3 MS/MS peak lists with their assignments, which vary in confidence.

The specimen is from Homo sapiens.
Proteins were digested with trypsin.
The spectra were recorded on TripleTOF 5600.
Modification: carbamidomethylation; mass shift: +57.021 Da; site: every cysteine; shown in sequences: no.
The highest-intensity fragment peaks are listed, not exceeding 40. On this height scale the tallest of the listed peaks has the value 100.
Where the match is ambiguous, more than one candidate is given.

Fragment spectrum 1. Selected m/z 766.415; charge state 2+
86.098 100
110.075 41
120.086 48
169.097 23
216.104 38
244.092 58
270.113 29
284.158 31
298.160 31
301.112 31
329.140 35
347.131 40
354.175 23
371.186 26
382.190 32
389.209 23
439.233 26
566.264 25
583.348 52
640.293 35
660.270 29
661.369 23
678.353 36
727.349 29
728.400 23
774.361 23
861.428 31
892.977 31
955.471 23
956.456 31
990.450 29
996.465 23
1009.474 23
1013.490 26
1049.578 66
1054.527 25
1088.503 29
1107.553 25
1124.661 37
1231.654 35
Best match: unknown

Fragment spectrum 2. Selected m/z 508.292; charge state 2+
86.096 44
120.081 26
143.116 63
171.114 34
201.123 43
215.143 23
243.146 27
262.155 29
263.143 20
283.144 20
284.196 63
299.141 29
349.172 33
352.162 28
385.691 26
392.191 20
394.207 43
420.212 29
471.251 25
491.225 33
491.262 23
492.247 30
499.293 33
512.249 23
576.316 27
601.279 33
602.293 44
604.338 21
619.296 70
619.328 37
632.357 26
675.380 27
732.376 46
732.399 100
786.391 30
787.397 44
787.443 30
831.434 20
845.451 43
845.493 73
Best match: GILLQAASDK
Probability: 55%
Not ruled out: none close
Labelled peaks: 86.096 -> immonium L/I | 143.116 -> a2 | 171.114 -> b2 | 284.196 -> b3 | 349.172 -> y3 | 420.212 -> y4 | 499.293 -> parent-18^2+ | 619.296 -> y6 | 732.399 -> y7

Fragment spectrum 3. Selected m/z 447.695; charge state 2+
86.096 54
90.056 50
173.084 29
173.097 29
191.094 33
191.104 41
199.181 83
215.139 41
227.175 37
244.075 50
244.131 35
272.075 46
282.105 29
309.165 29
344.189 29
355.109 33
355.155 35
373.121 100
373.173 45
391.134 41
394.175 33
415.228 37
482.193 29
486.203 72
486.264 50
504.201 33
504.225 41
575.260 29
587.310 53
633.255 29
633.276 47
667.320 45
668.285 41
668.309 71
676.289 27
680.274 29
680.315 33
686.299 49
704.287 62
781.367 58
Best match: ECTIEATA
Probability: 65%
Not ruled out: none close
Labelled peaks: 86.096 -> immonium L/I | 90.056 -> y1 | 191.104 -> y2 | 244.131 -> y3-18 | 272.075 -> b2-18 | 373.121 -> b3-18 | 373.173 -> y4-18 | 391.134 -> b3 | 486.203 -> b4-18 | 486.264 -> y5-18 | 504.225 -> b4 | 587.310 -> y6-18 | 633.255 -> b5 | 686.299 -> b6-18 | 704.287 -> b6